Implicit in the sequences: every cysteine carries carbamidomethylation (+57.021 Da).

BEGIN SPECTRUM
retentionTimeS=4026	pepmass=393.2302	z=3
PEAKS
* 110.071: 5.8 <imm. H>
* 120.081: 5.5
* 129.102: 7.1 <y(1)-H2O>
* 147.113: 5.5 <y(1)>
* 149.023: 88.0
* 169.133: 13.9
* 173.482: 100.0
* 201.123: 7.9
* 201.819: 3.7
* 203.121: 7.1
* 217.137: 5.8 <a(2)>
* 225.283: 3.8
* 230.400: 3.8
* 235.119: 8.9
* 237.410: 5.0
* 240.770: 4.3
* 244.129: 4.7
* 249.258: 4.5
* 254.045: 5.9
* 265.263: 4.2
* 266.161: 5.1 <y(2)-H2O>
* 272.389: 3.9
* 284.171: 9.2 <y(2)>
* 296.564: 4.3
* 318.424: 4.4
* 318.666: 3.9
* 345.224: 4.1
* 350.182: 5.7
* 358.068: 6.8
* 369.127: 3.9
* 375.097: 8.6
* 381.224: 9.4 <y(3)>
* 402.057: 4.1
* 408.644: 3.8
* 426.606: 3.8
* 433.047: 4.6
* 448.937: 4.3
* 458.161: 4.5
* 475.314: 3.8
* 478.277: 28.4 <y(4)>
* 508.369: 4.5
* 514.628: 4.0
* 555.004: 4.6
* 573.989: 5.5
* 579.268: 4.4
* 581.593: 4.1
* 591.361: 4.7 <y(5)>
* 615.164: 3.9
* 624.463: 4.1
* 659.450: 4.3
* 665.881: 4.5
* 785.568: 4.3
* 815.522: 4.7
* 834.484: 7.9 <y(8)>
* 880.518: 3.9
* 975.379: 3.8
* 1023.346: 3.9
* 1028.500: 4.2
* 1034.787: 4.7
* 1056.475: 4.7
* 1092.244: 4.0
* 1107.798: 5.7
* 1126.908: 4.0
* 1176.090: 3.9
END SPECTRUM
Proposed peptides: {"LMVSGVLPPHK": 0.90}
Molecular formula: C54H92N14O13S | Theoretical neutral mass: 1176.6689 Da | Mass error: -0.1 ppm | Bond coverage: 6 of 10 | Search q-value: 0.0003 | Species: Chlamydomonas reinhardtii | Neutral mass: 1176.669 Da | Order not shown by the fragments: L1-V3, S4-V6

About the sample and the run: The sample was prepared from Chlamydomonas reinhardtii. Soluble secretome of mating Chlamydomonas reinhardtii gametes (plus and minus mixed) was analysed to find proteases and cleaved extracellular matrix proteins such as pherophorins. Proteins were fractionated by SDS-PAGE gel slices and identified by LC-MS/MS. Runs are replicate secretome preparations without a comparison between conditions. Sample details: material: soluble secretome of mating gametes; extract: SDS-PAGE gel slice, tryptic digest. The digesting enzyme was trypsin. Instrument and fragmentation method: Orbitrap Fusion, HCD.